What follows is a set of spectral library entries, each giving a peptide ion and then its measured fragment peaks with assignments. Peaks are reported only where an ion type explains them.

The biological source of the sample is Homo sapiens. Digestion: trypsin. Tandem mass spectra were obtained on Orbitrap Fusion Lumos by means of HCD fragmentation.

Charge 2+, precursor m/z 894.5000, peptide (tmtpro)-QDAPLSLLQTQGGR
175.119;0.08 "y1"
305.214;0.15 "cleaved tag"
433.272;0.18 "b1"
548.299;0.66 "b2"
619.336;0.33 "b3"
759.410;0.08 "y7"
872.492;0.11 "y8"
885.493;0.20 "p-H2O++"
916.505;0.10 "b6"
959.525;0.11 "y9"
1029.588;0.09 "b7"
1142.674;0.08 "b8"
1169.661;0.55 "y11"
1240.698;1.00 "y12"
1355.724;0.26 "y13"
Conf.: firm

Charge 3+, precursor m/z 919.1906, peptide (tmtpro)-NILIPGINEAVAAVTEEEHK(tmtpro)
305.214;0.10 "cleaved tag"
382.208;0.10 "internal PGIN"
419.257;0.06 "b1"
451.319;0.41 "y1"
511.250;0.15 "internal PGINE"
532.340;0.15 "b2"
538.781;0.06 "y6++"
582.287;0.11 "internal PGINEA"
588.377;0.14 "y2"
645.424;0.31 "b3"
659.351;0.07 "y9++"
758.508;1.00 "b4"
846.465;0.06 "y4"
912.582;0.07 "b6"
975.503;0.07 "y5"
999.525;0.10 "y16++"
1025.665;0.09 "b7"
1076.551;0.28 "y6"
1175.620;0.13 "y7"
1246.657;0.14 "y8"
1317.691;0.18 "y9"
Conf.: firm

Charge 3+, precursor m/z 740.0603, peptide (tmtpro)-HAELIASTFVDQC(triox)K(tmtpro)
120.081;0.06 "imm(F)"
305.214;0.08 "cleaved tag"
321.680;0.46 "b3++"
378.222;0.97 "b4++"
434.764;0.47 "b5++"
442.273;0.08 "b1"
451.319;1.00 "y1"
470.282;0.51 "b6++"
504.793;0.22 "b7-H2O++"
513.798;0.05 "b7++"
555.317;0.13 "b8-H2O++"
584.303;0.05 "y2-H2O"
602.313;0.30 "y2"
642.352;0.18 "b3"
712.361;0.07 "y3-H2O"
713.345;0.12 "y3-NH3"
755.436;0.27 "b4"
845.398;0.15 "y4"
868.520;0.15 "b5"
939.557;0.14 "b6"
944.466;0.08 "y5"
1109.624;0.05 "b8-H2O"
Conf.: good

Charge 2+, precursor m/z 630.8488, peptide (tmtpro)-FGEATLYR
120.080;0.45 "imm(F)"
136.075;0.81 "imm(Y)"
175.118;1.00 "y1"
305.214;0.50 "cleaved tag"
321.155;0.37 "y2-NH3"
452.282;0.36 "b1"
621.843;0.25 "p-H2O++"
623.350;0.61 "y5"
638.346;0.46 "b3"
709.382;0.28 "b4"
809.413;0.48 "y7"
810.430;0.95 "b5"
905.504;0.28 "b6-H2O"
923.513;0.53 "b6"
Conf.: firm

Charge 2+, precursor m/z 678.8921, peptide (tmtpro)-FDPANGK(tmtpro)
305.214;0.11 "cleaved tag"
424.287;0.06 "a1"
451.320;0.12 "y1"
452.283;0.15 "b1"
508.341;0.15 "y2"
567.309;0.94 "b2"
622.384;0.13 "y3"
669.887;0.04 "p-H2O++"
670.378;0.08 "p-NH3++"
735.400;0.06 "b4"
773.446;0.04 "y5-NH3"
790.474;1.00 "y5"
849.441;0.07 "b5"
905.501;0.13 "y6"
906.463;0.03 "b6"
Conf.: good